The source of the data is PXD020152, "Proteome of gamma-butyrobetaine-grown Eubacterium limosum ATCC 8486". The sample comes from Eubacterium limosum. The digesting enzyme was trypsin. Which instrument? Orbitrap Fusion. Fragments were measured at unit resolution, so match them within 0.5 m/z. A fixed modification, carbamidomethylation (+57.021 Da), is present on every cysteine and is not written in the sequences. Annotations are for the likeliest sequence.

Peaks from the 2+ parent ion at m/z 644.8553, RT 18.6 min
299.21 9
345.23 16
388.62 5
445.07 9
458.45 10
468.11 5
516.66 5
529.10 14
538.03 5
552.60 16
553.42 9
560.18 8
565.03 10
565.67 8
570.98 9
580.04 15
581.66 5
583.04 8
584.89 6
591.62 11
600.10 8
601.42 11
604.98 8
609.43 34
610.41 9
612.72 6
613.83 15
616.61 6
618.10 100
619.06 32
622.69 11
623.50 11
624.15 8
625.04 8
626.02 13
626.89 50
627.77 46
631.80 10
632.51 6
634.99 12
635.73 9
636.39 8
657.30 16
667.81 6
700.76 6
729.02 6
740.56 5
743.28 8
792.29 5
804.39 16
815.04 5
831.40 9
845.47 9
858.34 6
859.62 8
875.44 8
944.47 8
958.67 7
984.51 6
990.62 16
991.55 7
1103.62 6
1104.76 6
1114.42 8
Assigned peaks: y3 +GIR 345.23, y4 +L 458.45, y6 +AQ 657.30, y7 +F 804.39, y8 +A 875.44, y9 +D 990.62, y10 +I 1103.62, y10 2+ 552.60, y11 2+ +N 609.43, b3 +ANI 299.21, b6 +DAF 632.51, b8 +AQ 831.40, b9 +L 944.47, b11 +GI 1114.42, b5-NH3 468.11, b10-NH3 984.51, p-H2O 2+ 635.73, y9 M+1 991.55
Candidate peptides:
1. ANIDAFAQLGIR 98%
Mods: none | Monoisotopic mass: 1287.6935 Da | Bonds covered: 9 of 11 | Precursor neutral mass: 1287.696 Da | Order not shown by the fragments: A7-Q8, G10-I11